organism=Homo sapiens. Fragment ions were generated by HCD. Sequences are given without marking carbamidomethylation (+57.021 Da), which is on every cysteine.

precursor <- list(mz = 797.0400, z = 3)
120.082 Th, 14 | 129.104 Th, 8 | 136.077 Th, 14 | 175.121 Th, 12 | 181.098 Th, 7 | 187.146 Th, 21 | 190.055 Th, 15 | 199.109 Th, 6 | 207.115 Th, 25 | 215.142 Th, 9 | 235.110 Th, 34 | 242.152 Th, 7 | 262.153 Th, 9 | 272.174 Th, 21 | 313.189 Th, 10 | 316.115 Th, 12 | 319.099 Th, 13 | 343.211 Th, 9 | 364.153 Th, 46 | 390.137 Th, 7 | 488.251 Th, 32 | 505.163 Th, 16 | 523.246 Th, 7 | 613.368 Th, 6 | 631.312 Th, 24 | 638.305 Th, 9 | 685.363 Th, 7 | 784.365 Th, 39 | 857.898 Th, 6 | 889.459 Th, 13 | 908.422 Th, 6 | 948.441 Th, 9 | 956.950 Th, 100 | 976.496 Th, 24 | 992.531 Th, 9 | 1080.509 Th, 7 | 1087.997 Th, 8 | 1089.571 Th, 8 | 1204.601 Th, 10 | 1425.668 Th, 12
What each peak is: y1 +R (175.12); y2 +S (262.15); y4 +PE (488.25); y15(2+) (784.37); y16(2+) +F (857.90); y17(2+) +T (908.42); y18(2+) +P (956.95); b2 +SF (235.11); b3 +E (364.15); y18-NH3(2+) (948.44); a2 (207.12); internal-PT-H2O (181.10); internal-PT (199.11); F immonium (120.08)
Best hit: SFEIPTFPPGAQADDGRDPESR
Certainty: strong, 90%
Lower-ranked matches: none in contention
PTMs: none | Monoisotopic mass: 2388.0982 Da | Explained intensity: 53% | Bond coverage: 9 of 21 | From protein: E3 ubiquitin-protein ligase RNF126 (RNF126, Q9BV68) | Species: Homo sapiens | Precursor neutral mass: 2388.098 Da